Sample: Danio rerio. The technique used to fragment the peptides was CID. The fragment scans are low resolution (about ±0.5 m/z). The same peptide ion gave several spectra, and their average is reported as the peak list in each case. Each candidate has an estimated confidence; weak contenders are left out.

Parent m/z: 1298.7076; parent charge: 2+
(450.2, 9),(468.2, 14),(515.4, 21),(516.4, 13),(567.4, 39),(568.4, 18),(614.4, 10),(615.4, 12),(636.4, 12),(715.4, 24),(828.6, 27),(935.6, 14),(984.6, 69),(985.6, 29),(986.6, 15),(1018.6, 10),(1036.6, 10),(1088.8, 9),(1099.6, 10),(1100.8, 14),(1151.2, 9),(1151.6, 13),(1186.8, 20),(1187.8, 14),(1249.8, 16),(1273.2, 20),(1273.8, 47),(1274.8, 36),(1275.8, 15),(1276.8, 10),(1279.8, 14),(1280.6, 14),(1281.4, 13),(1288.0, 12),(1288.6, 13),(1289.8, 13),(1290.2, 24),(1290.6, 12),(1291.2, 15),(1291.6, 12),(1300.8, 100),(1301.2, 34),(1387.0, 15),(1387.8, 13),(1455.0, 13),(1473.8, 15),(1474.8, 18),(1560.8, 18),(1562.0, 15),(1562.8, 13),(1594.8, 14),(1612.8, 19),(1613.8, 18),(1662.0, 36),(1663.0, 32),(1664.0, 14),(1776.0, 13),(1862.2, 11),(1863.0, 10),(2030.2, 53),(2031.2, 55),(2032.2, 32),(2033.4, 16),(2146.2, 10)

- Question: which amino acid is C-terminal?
  K (lysine).

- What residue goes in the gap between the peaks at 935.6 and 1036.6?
  The two peaks differ by 101.0; this matches threonine (T), residue mass 101.0.

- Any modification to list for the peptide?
  No modification to report.

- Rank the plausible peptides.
  1) VPVGVDPASITSSLSSDGVLTVTGPLK: 0.99

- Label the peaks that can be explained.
  984.6  y10
2031.2  y21 isotope
2030.2  y21
1273.8  y13
567.4  b6
1662.0  y17
1274.8  y13 isotope
1663.0  y17 isotope
985.6  y10 isotope
828.6  y8
715.4  y7
515.4  y5
1186.8  y12
1612.8  b17
1560.8  y16
568.4  b6 isotope
1613.8  b17 isotope
1387.0  y14
1562.0  y16 isotope
1473.8  y15
935.6  b10
1594.8  b17-H2O
1187.8  y12 isotope
1289.8  prec-H2O++
1387.8  y14 isotope
636.4  a7
1862.2  y19
1036.6  b11
1018.6  b11-H2O
614.4  y6
1863.0  y19 isotope
1099.6  y11
1151.2  y24++

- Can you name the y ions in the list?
  y5, y6, y7, y8, y10, y11, y12, y13, y14, y15, y16, y17, y19, y21 and y24.

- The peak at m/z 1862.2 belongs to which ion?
  The annotation at m/z 1862.2 is y19, which stands for the last 19 residues (SITSSLSSDGVLTVTGPLK), charge 1+.